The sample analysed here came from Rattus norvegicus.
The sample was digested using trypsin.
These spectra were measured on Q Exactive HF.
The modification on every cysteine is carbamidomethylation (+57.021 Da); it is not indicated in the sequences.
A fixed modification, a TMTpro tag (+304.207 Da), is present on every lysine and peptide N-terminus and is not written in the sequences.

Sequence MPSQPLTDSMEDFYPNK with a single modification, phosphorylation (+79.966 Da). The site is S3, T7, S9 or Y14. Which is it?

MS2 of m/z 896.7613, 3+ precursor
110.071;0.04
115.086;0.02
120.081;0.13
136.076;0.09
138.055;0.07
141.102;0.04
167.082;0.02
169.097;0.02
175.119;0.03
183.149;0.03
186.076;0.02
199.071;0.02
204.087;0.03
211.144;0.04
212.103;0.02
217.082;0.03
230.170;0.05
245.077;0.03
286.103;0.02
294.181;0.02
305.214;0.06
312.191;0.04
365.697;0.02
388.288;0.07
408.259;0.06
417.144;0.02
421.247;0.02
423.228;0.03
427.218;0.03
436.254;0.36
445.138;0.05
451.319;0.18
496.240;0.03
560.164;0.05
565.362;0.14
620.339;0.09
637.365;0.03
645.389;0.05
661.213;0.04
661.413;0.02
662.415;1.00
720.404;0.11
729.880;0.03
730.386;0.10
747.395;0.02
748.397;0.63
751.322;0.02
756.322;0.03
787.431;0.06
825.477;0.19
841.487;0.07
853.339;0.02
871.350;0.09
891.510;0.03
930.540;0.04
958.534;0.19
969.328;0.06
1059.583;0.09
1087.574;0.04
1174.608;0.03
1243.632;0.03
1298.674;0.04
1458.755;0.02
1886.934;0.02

Result: site S9, MPSQPLTDS[Phospho]MEDFYPNK. The ion evidence from b7 at 1059.583 and b8 at 1174.608 matches a modified S9 and not a modification on T7. Modification at S9 explains y4 at 825.477 and y6 at 1087.574; modification at Y14 does not. Localization to S9 is in line with b3 at 620.339, b4 at 748.397 and b6 at 958.534; localization to S3 is not.

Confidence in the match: 99%
Ions assigned: F immonium 120.08, Y immonium 136.08, int PL-CO 183.15, int TD-H2O 199.07, int PL 211.14, int PN 212.10, int TD 217.08, int ED 245.08, int PLT-H2O 294.18, tag ion 305.21, int PLT 312.19, a1 408.26, int PLTD 427.22, b1 436.25, y1 451.32, y2 565.36, b3 620.34, y3-NH3 645.39, y3 662.42, a4 720.40, b4-H2O 730.39, b4 748.40, y4 825.48, a6 930.54, b6 958.53, b7 1059.58, y6 1087.57, b8 1174.61, b9-H3PO4 1243.63